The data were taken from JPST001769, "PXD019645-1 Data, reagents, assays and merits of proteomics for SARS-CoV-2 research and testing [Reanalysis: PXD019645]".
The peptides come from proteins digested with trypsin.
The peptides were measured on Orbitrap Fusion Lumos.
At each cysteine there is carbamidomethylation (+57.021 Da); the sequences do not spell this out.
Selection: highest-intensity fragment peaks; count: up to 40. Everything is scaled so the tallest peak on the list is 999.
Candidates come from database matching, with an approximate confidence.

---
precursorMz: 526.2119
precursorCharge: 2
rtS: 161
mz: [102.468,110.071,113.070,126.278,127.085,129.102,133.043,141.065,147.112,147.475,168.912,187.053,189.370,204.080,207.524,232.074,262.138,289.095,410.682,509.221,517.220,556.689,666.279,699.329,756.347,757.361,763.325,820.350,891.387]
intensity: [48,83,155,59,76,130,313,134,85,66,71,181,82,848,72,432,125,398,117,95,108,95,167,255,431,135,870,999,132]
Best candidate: CAGPGEM[+15.9949]ADK
Certainty: 99%
Calculated mass: 1050.4110 Da
Error: -1.7 ppm
Cleavages seen: 6 of 9
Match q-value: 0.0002
Residues whose order the peaks leave open: G5-A8
Annotated peaks: 820.350 y8, 763.325 y7, 204.080 a2, 232.074 b2, 756.347 y8-CH4SO, 289.095 b3, 133.043 a1, 699.329 y7-CH4SO, 666.279 y6, 891.387 y9, 129.102 y1-H2O, 262.138 y2, 410.682 y8++, 147.112 y1